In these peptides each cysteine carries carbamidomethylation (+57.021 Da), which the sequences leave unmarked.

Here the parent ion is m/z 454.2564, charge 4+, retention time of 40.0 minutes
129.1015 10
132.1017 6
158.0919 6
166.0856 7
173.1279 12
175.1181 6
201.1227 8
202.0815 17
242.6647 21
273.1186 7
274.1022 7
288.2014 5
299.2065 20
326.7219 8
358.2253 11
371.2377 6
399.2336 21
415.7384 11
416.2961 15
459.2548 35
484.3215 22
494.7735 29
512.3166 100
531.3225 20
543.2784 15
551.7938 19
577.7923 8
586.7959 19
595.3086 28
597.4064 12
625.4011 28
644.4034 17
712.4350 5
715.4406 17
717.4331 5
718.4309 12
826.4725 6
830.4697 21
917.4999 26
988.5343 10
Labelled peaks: 175.12 [y1] | 288.20 [y2] | 416.30 [y3] | 531.32 [y4] | 644.40 [y5] | 715.44 [y6] | 358.23 [y6^2] | 830.47 [y7] | 415.74 [y7^2] | 917.50 [y8] | 459.25 [y8^2] | 988.53 [y9] | 494.77 [y9^2] | 551.79 [y10^2] | 595.31 [y11^2] | 399.23 [b3] | 512.32 [b4] | 625.40 [b5] | 712.44 [b6] | 826.47 [b7] | 158.09 [y1-NH3] | 543.28 [y10-NH3^2] | 586.80 [y11-NH3^2] | 371.24 [a3] | 484.32 [a4] | 597.41 [a5] | 173.13 [internal-IS-CO] | 201.12 [internal-IS] | 202.08 [internal-SN] | 273.12 [internal-SNA] | 274.10 [internal-ASD]
Matches:
1. LRELISNASDALDKIR, very strong, 99%
Formula: C77H136N24O26 | Theoretical neutral mass: 1813.0058 Da | Error: -5.1 ppm | Order not fixed by the main ion series: L1-E3

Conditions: The specimen is from Homo sapiens. Method used for fragmentation: HCD.